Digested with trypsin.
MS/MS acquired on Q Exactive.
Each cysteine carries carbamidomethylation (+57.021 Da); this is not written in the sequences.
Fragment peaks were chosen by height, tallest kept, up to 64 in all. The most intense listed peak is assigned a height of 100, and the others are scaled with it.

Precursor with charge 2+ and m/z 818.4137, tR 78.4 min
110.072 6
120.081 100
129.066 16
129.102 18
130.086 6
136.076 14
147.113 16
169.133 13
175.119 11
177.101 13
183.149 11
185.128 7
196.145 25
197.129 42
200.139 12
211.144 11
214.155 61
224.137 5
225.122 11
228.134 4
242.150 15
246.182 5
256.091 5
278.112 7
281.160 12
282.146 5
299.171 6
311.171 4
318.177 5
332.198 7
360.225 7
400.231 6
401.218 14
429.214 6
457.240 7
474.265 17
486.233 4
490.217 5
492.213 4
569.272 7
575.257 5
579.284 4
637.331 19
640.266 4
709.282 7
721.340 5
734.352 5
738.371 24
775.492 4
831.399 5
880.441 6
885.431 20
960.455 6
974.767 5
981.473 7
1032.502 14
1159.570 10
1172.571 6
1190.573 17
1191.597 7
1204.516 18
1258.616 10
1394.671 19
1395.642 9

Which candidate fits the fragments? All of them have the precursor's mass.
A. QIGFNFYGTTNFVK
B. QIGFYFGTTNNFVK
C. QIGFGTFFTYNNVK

C: QIGFGTFFTYNNVK.

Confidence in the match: secure
Ions assigned:
- 147.113: y1
- 246.182: y2
- 360.225: y3
- 474.265: y4
- 637.331: y5
- 738.371: y6
- 885.431: y7
- 1032.502: y8
- 1190.573: y10
- 1394.671: y12
- 242.150: b2
- 299.171: b3
- 129.102: y1-H2O
- 130.086: y1-NH3
- 457.240: y4-NH3
- 721.340: y6-NH3
- 1172.571: y10-H2O
- 224.137: b2-H2O
- 225.122: b2-NH3
- 281.160: b3-H2O
- 282.146: b3-NH3
- 429.214: b4-NH3
- 486.233: b5-NH3
- 734.352: b7-NH3
- 880.441: b8-H2O
- 981.473: b9-H2O
- 214.155: a2
- 278.112: int YN
- 120.081: imm(F)
- 136.076: imm(Y)